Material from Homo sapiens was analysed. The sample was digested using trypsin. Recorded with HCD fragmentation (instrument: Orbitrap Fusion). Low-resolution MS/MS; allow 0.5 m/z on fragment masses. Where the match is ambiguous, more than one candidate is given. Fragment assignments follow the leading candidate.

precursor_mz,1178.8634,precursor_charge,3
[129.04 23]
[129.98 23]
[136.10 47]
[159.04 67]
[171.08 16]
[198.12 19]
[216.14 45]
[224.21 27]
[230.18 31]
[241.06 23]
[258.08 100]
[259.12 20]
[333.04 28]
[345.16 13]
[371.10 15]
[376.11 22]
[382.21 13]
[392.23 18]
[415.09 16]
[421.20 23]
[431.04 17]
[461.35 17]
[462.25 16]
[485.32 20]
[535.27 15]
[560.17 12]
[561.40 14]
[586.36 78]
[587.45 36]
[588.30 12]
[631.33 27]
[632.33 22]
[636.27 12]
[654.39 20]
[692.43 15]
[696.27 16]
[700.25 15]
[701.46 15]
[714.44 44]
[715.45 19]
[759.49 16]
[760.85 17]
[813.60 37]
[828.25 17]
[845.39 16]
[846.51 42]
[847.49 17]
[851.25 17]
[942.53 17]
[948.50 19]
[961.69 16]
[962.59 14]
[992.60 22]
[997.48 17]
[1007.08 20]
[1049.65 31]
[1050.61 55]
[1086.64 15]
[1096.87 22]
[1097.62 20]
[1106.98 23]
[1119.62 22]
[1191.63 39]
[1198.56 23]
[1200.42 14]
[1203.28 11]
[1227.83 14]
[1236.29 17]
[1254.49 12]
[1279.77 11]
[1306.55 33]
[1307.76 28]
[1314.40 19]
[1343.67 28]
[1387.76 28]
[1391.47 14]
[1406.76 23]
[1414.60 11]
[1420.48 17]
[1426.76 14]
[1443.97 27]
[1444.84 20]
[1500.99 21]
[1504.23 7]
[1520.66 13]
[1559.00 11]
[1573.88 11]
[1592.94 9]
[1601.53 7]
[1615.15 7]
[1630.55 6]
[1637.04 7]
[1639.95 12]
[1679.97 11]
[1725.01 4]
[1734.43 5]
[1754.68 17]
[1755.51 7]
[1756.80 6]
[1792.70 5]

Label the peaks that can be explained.
333.04  y(2)
461.35  y(3)
631.33  y(5)
759.49  y(7)
846.51  y(8)
961.69  y(9)
1191.63  y(11)
1306.55  y(12)
1520.66  y(14)
760.85  y(14)++
1754.68  y(16)
942.53  y(17)++
1049.65  y(19)++
1314.40  y(24)++
1500.99  y(28)++
258.08  b(2)
421.20  b(3)
535.27  b(4)
851.25  b(7)
1601.53  b(30)++
129.04  y(1)-H2O
230.18  a(2)
136.10  imm Y
159.04  imm W
847.49  y(8) iso1
1755.51  y(16) iso1

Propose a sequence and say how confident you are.
WAYNNSDGGTAWISQESFDVDETDSGAGLKWK (confident)